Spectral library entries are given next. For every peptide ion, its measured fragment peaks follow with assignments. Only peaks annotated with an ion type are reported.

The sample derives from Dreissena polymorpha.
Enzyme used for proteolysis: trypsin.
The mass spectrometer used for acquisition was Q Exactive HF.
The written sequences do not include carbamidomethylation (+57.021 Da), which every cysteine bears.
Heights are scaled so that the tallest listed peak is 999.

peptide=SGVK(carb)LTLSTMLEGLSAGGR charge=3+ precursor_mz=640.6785
```
143.118:202 <internal GL-CO>,
158.092:54 <y1-NH3>,
159.077:46 <internal SA>,
171.112:116 <internal GL>,
175.119:141 <y1>,
187.145:36 <internal LT-CO>,
201.124:43 <internal LS>,
215.138:91 <internal LT>,
243.133:145 <internal LE>,
244.130:45 <b3>,
272.133:42 <y3-NH3>,
289.161:151 <y3>,
343.168:32 <y4-NH3>,
360.200:242 <y4>,
362.723:45 <b7-H2O^2>,
415.232:52 <b4>,
447.231:528 <y5>,
456.763:46 <b9-H2O^2>,
511.284:46 <b5-NH3>,
528.314:57 <b5>,
560.316:148 <y6>,
599.326:36 <y7-H2O>,
611.350:48 <b6-H2O>,
612.340:109 <b6-NH3>,
617.335:999 <y7>,
629.356:37 <b6>,
724.432:129 <b7-H2O>,
728.368:61 <y8-H2O>,
742.446:49 <b7>,
746.379:736 <y8>,
859.463:403 <y9>,
912.515:50 <b9-H2O>,
990.499:40 <y10>,
1043.546:40 <b10-H2O>,
1091.546:44 <y11>
```
Confidence: very likely